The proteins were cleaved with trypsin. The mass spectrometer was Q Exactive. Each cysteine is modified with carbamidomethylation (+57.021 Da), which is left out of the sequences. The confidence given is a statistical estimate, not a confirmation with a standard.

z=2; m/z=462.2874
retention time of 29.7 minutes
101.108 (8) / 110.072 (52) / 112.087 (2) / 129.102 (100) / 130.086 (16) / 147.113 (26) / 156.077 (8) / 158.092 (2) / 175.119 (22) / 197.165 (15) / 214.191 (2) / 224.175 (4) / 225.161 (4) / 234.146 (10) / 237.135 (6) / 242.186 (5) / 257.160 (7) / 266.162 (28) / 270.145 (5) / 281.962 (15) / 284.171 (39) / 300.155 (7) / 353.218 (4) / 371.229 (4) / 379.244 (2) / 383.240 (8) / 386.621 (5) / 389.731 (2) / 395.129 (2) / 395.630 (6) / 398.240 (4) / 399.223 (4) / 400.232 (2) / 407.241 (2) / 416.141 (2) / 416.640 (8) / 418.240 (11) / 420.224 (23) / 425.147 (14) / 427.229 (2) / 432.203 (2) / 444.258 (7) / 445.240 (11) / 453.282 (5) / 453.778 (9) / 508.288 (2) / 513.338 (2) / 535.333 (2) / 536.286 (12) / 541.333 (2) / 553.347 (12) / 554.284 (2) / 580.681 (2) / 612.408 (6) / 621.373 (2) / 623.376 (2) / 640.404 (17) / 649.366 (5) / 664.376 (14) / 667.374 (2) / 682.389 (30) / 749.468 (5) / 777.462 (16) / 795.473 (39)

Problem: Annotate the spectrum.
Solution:
y1 147.113
y2 284.171
y3 383.240
y5 553.347
y6 682.389
y7 795.473
y7^2 398.240
b2 242.186
b3 371.229
b5 541.333
b6 640.404
b7 777.462
y1-18 129.102
y1-17 130.086
y2-18 266.162
y6-18 664.376
y7-17^2 389.731
b2-18 224.175
b2-17 225.161
b3-18 353.218
b6-17 623.376
a1 101.108
a2 214.191
a5 513.338
a6 612.408
a7 749.468
precursor-18^2 453.282
precursor-17^2 453.778
int. VH 237.135
int. LEG 300.155
int. EGLV 399.223
int. GLVH 407.241
imm H 110.072

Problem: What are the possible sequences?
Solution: KLEGLVHK (99%)

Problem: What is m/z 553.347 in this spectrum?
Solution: At m/z 553.347 the ion is y5, which denotes the last 5 residues (GLVHK), charge 1+.

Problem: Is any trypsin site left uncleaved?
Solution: Cleavage did not occur after K1; the total is 1.

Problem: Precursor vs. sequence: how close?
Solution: With a calculated m/z of 462.2873, the error comes to +0.3 ppm.

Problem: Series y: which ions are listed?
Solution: y1, y2, y3, y5, y6 and y7.